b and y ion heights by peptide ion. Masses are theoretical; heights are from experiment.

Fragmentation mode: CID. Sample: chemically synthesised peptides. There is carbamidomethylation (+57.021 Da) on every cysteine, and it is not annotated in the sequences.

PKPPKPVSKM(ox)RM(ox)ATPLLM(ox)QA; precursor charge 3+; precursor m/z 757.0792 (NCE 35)
218.114 1 y2
226.155 4 b2
323.208 1 b3
365.149 3 y3
416.258 1 b8++
420.261 1 b4
478.233 2 y4
480.305 1 b9++
548.355 1 b5
582.299 1 y10++
591.317 1 y5
631.874 1 b11++
645.408 1 b6
655.817 1 y11++
688.370 7 y6
705.391 1 b12++
763.380 1 y13++
789.417 1 y7
791.434 5 b14++
812.915 1 y14++
831.509 1 b8
860.455 1 y8
861.441 2 y15++
896.502 8 b16++
925.488 2 y16++
953.044 18 b17++
959.604 1 b9
974.015 5 y17++
1007.490 1 y9
1022.541 100 y18++
1026.562 19 b18++
1086.589 1 y19++
1090.591 1 b19++
1106.639 1 b10
1163.591 1 y10
1409.776 1 b12
1438.721 1 y12
1581.860 1 b14
1721.875 1 y15
1849.970 1 y16

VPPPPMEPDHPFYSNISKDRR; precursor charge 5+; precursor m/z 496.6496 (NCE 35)
166.114 4 y2++
175.119 3 y1
197.128 11 b2
221.130 4 y5+++
223.627 1 y3++
258.824 1 y6+++
287.675 4 y4++
294.181 10 b3
325.849 3 y8+++
331.191 6 y5++
331.220 6 y2
380.204 2 y9+++
387.733 1 y6++
391.234 52 b4
429.226 5 y10+++
444.754 7 y7++
461.577 100 y11+++
488.270 69 y8++
488.287 69 b5
507.264 17 y12+++
545.606 9 y13+++
549.258 11 b10++
569.802 7 y9++
574.342 11 y4
597.784 5 b11++
619.327 96 b6
643.336 4 y10++
661.374 3 y5
671.318 1 b12++
678.664 1 b18+++
691.862 20 y11++
697.002 15 y17+++
729.353 1 y18+++
748.370 23 b7
752.850 1 b13++
760.392 4 y12++
761.704 2 y19+++
774.458 1 y6
794.055 1 y20+++
796.366 1 b14++
817.905 1 y13++
853.388 1 b15++
866.432 4 y14++
888.501 1 y7
909.930 1 b16++
953.446 1 b17++
960.450 1 b9
1017.493 1 b18++

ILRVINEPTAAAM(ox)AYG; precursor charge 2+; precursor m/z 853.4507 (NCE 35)
310.140 1 y3
383.277 5 b3
457.175 6 y4
482.345 3 b4
528.212 8 y5
554.330 1 b10++
589.848 1 b11++
595.429 18 b5
599.249 6 y6
625.367 3 b12++
670.286 6 y7
698.884 13 b13++
709.472 15 b6
734.403 47 b14++
740.367 3 y14++
771.334 4 y8
796.909 1 y15++
815.935 100 b15++
838.515 46 b7
868.387 29 y9
935.567 2 b8
997.430 8 y10
1036.615 12 b9
1107.652 25 b10
1111.472 13 y11
1178.689 29 b11
1224.557 3 y12
1249.726 20 b12
1323.625 5 y13
1396.762 6 b13
1467.799 2 b14
1479.726 1 y14

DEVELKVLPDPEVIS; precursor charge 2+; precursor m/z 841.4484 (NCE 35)
245.077 1 b2
318.202 1 y3
344.145 1 b3
407.221 1 b7++
447.245 1 y4
473.188 1 b4
512.290 1 b9++
544.298 4 y5
586.272 6 b5
605.358 1 y11++
618.330 1 b11++
659.325 1 y6
669.879 1 y12++
682.851 5 b12++
714.367 3 b6
719.414 1 y13++
732.385 29 b13++
756.377 93 y7
783.935 1 y14++
788.927 20 b14++
813.435 14 b7
869.461 7 y8
926.519 100 b8
968.530 3 y9
1023.572 1 b9
1096.625 3 y10
1138.599 5 b10
1209.709 1 y11
1235.652 1 b11
1338.751 1 y12
1364.694 2 b12
1463.763 5 b13
1566.863 1 y14
1576.847 1 b14